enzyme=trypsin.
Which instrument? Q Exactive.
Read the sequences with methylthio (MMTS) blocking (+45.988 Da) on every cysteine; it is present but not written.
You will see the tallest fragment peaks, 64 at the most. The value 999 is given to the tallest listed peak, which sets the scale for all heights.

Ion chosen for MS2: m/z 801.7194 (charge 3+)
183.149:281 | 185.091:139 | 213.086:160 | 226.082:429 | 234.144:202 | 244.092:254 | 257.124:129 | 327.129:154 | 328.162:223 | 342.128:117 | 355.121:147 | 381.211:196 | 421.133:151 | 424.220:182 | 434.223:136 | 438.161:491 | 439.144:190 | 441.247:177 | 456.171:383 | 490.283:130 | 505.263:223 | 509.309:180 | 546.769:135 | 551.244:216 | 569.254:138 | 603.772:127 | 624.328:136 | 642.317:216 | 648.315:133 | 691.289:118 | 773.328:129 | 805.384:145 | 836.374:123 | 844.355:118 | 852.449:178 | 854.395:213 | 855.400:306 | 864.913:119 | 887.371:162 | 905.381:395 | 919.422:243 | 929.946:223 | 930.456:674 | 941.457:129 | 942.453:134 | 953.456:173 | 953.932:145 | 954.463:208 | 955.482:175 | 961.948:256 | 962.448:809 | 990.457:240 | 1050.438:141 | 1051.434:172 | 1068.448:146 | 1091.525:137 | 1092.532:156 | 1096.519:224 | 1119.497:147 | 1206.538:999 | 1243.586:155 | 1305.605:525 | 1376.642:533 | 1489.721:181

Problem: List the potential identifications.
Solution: ENETLAQQLAVSEANYHAAESK (99%)

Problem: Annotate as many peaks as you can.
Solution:
226.08: b2-18
234.14: y2
244.09: b2
328.16: int. AQQ
355.12: b3-18
434.22: y4
441.25: int. LAQQ
456.17: b4-18
505.26: y5
551.24: y10-18^2
569.25: b5-18
603.77: y11^2
642.32: y6
805.38: y7
864.91: y16-17^2
919.42: y8
990.46: y9
1119.50: y10
1206.54: y11
1305.61: y12
1376.64: y13
1489.72: y14